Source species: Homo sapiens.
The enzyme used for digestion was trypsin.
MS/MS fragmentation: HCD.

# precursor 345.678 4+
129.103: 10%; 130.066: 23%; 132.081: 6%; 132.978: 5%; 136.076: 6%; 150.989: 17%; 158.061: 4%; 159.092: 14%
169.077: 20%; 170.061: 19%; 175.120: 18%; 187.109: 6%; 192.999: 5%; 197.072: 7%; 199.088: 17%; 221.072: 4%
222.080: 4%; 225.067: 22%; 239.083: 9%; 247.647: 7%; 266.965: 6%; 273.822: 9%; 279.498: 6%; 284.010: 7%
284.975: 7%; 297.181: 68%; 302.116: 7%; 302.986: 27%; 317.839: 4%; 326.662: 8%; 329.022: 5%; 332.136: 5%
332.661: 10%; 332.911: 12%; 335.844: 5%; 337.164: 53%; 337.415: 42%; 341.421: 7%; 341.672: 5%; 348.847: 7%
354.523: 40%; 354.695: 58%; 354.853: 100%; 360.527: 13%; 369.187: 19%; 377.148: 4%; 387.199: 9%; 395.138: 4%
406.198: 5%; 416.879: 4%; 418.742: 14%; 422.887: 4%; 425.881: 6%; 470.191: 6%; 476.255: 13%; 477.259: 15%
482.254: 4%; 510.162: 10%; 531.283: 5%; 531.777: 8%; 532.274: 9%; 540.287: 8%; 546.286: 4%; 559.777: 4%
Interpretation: NWQDKDVYRR
Confidence in the match: firm, 99%
Modified residues: none
Chemical formula: C60H90N20O18
Calculated mass: 1378.6742 Da
Backbone bonds with an ion: 7 of 9
Protein: Hyaluronidase-2 (HYAL2, Q12891)
Location: 144-153
Taxon: Homo sapiens
Precursor neutral mass: 1378.683 Da
Annotation: 136.076 immonium Y, 159.092 immonium W, 175.120 y1, 247.647 y3^2, 279.498 y6^3, 297.181 y4^2, 317.839 y7^3, 341.421 prec-NH3^4, 341.672 prec-NH3^4 isotope, 354.695 y5^2, 360.527 y8^3, 418.742 y6^2, 476.255 y7^2, 477.259 y3-NH3, 531.283 y8-H2O^2, 531.777 y8-NH3^2, 540.287 y8^2